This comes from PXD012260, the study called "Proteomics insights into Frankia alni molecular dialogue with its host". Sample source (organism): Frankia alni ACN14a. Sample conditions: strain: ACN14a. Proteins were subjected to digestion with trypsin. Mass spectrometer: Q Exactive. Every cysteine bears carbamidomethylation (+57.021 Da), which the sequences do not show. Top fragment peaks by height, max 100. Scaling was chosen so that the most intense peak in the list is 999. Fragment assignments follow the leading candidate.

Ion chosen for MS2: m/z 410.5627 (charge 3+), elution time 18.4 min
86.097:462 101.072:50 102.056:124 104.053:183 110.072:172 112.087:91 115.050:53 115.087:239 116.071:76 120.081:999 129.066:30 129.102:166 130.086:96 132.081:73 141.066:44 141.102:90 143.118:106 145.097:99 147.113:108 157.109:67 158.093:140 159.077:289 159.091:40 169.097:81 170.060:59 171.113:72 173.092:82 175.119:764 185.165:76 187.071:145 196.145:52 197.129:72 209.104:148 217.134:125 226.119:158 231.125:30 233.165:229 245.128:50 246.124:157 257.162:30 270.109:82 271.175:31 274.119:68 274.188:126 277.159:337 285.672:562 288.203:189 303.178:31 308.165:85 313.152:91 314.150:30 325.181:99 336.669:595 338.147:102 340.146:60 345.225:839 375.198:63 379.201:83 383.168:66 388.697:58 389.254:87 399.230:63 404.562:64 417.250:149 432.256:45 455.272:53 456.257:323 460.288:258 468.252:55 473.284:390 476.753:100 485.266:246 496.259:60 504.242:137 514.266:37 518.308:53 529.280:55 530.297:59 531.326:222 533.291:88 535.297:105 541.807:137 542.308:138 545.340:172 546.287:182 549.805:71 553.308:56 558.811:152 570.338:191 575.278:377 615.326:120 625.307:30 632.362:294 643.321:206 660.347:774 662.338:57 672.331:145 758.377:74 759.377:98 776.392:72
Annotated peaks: {"175.119": "y1", "274.188": "y2", "345.225": "y3", "473.284": "y4", "570.338": "y5", "285.672": "y5++", "485.266": "y8++", "541.807": "y9++", "660.347": "b5", "379.201": "b6++", "157.109": "y1-H2O", "158.093": "y1-NH3", "257.162": "y2-NH3", "455.272": "y4-H2O", "456.257": "y4-NH3", "553.308": "y5-NH3", "277.159": "y5-NH3++", "476.753": "y8-NH3++", "533.291": "y9-NH3++", "529.280": "b4-NH3", "643.321": "b5-NH3", "233.165": "a2", "404.562": "parent-H2O+++", "143.118": "int. AV-CO", "171.113": "int. AV", "226.119": "int. PQ", "86.097": "imm L/I", "101.072": "imm Q", "102.056": "imm E", "112.087": "imm R-NH3", "120.081": "imm F", "542.308": "y9++ iso1"}
Shortlist:
1. FIRENPQAVR (prob. 0.99)
Intensity explained: 51%
Bonds covered: 7 of 9
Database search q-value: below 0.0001
Protein match: Serine--tRNA ligase (serS, Q0RNT4)
Residues: 18-27
Taxon: Frankia alni
Residues the ladder does not order: R3-N5